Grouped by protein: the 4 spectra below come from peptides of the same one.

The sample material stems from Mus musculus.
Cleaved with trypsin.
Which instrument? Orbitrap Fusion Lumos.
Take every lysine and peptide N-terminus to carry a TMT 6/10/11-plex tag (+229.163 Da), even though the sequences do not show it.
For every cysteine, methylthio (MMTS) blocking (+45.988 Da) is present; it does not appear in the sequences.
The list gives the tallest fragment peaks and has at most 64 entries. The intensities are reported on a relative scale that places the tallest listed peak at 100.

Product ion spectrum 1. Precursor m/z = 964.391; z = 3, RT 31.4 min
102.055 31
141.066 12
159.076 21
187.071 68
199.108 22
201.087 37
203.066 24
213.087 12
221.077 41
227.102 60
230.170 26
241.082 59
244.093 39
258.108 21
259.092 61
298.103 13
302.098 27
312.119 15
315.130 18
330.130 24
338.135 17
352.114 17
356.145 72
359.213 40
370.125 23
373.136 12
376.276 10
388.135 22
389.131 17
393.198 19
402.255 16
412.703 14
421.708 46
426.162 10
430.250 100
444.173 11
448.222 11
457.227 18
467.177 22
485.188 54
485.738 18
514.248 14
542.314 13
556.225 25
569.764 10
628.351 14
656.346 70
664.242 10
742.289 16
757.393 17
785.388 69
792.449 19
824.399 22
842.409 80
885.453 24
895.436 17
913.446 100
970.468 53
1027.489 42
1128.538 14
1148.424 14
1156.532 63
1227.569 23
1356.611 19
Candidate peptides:
* EAPEEGAGGEAEEEEPEEEAGEGEDS | confident, 99%
Matched peaks: 102.055 E immonium; 159.076 internal EG-CO; 187.071 internal EG; 199.108 internal PE-CO; 201.087 internal EA; 203.066 y2-H2O; 221.077 y2; 227.102 internal PE; 230.170 tag ion; 241.082 internal EE-H2O; 244.093 internal GGE; 258.108 internal EGA; 259.092 internal EE; 302.098 internal GED; 312.119 internal EAE-H2O; 315.130 internal EGAG; 330.130 internal EAE; 338.135 internal PEE-H2O; 356.145 internal PEE; 359.213 b1; 370.125 internal EEE-H2O; 373.136 internal GEGE; 388.135 internal EEE; 389.131 y4-H2O; 402.255 a2; 430.250 b2; 485.188 internal EEEP; 556.225 internal PEEEA; 628.351 a4; 656.346 b4; 664.242 y7; 757.393 a5; 785.388 b5; 824.399 b6-H2O; 842.409 b6; 885.453 a7; 895.436 b7-H2O; 913.446 b7; 970.468 b8; 1027.489 b9; 1128.538 a10; 1148.424 y11; 1156.532 b10; 1227.569 b11; 1356.611 b12

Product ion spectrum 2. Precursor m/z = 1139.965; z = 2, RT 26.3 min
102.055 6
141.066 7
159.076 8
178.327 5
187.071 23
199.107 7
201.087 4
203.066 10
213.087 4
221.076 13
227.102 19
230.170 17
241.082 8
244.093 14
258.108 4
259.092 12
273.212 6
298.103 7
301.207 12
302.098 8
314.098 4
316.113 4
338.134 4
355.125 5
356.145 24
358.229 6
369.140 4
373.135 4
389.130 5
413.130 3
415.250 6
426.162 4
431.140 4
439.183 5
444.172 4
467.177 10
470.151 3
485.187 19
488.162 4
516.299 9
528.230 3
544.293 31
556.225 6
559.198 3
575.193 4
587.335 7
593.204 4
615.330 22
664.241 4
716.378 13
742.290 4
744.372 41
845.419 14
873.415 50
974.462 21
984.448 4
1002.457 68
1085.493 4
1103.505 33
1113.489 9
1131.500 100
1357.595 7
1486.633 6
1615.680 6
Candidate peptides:
* AGGEAEEEEPEEEAGEGEDS | confident, 99%
Matched peaks: 102.055 E immonium; 159.076 internal GE-CO; 187.071 internal GE; 199.107 internal EP-CO; 201.087 internal EA; 203.066 y2-H2O; 221.076 y2; 227.102 internal EP; 230.170 tag ion; 241.082 internal EE-H2O; 244.093 internal GGE; 258.108 internal GEA; 259.092 internal EE; 273.212 a1; 298.103 internal EGE-H2O; 301.207 b1; 302.098 internal GED; 316.113 internal EGE; 338.134 internal EEP-H2O; 356.145 internal EEP; 358.229 b2; 373.135 internal GEGE; 389.130 y4-H2O; 415.250 b3; 431.140 internal EGED; 485.187 internal EEEP; 516.299 a4; 544.293 b4; 556.225 internal PEEEA; 575.193 y6-H2O; 587.335 a5; 593.204 y6; 615.330 b5; 664.241 y7; 716.378 a6; 744.372 b6; 845.419 a7; 873.415 b7; 974.462 a8; 984.448 b8-H2O; 1002.457 b8; 1103.505 a9; 1113.489 b9-H2O; 1131.500 b9; 1357.595 b11; 1486.633 b12; 1615.680 b13

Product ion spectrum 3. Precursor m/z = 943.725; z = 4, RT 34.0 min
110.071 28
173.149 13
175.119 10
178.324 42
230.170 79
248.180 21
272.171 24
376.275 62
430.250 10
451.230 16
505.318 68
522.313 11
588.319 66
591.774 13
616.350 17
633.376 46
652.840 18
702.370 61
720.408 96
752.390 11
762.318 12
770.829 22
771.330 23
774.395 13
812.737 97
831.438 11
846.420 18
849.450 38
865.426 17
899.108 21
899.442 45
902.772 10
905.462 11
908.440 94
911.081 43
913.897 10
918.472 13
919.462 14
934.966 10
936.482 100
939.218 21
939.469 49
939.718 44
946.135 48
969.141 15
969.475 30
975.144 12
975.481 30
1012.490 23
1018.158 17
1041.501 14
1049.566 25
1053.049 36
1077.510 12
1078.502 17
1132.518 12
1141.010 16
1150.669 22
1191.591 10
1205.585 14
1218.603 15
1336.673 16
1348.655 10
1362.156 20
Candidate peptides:
* AEKSGEN(+0.98)EAQKEDSEDTGELSESQEK | fairly confident, 95%
Matched peaks: 230.170 tag ion; 376.275 y1; 430.250 b2; 505.318 y2; 588.319 b7++; 616.350 y3-NH3; 633.376 y3; 652.840 b8++; 702.370 b13+++; 720.408 y4; 752.390 b10++; 774.395 b15+++; 812.737 b16+++; 831.438 y5-H2O; 846.420 b17+++; 849.450 y5; 865.426 b18+++; 908.440 b19+++; 918.472 y6-H2O; 919.462 y6-NH3; 936.482 y6; 939.218 precursor-H2O++++; 939.469 precursor-NH3++++; 939.718 precursor-NH3++++ M+1; 946.135 b20+++; 975.144 b21+++; 975.481 b21+++ M+1; 1018.158 b22+++; 1049.566 y7; 1053.049 b13++; 1218.603 b16++; 1336.673 y10; 1362.156 b19++

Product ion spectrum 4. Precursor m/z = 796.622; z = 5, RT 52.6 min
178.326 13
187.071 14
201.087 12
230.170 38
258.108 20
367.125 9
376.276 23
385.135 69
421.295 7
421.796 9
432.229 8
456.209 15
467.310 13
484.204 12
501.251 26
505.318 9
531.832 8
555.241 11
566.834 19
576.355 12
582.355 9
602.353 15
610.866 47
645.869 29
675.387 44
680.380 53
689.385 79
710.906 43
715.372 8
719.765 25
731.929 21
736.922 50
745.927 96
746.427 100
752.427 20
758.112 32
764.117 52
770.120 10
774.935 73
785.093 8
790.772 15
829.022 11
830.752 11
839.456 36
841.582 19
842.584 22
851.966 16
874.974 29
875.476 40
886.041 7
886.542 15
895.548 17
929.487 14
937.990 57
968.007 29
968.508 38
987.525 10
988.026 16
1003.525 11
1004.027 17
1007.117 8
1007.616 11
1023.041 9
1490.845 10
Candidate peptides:
* VTKSEEASSLPN(+0.98)GDVAGEAEGAAEGTEKAEK | fairly confident, 95%
Matched peaks: 187.071 internal GE; 201.087 internal EA; 230.170 tag ion; 258.108 internal AGE; 376.276 y1; 385.135 internal PN(+0.98)GD; 467.310 y4++; 484.204 internal PN(+0.98)GDV; 505.318 y2; 531.832 y5++; 555.241 internal PN(+0.98)GDVA; 566.834 b6++; 576.355 y3; 582.355 y6++; 602.353 b7++; 610.866 y7++; 645.869 b8++; 675.387 y8++; 680.380 b9-H2O++; 689.385 b9++; 710.906 y9++; 736.922 b10-H2O++; 745.927 b10++; 746.427 y10++; 774.935 y11++; 839.456 y12++; 851.966 b12++; 874.974 y13++; 875.476 y13++ M+1; 937.990 b14++; 968.007 y15++; 968.508 y15++ M+1; 987.525 b15++; 988.026 b15++ M+1; 1003.525 y16++; 1004.027 y16++ M+1; 1023.041 b16++; 1490.845 b10

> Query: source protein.
SH3 domain-binding glutamic acid-rich protein (Sh3bgr, Q9WUZ7).

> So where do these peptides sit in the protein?
VTKSEEASSLPNGDVAGEAEGAAEGTEKAEK (105-135), AEKSGENEAQKEDSEDTGELSESQEK (133-158), EAPEEGAGGEAEEEEPEEEAGEGEDS (189-214), AGGEAEEEEPEEEAGEGEDS (195-214).

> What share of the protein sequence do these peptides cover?
80 of the 214 residues, or 37%.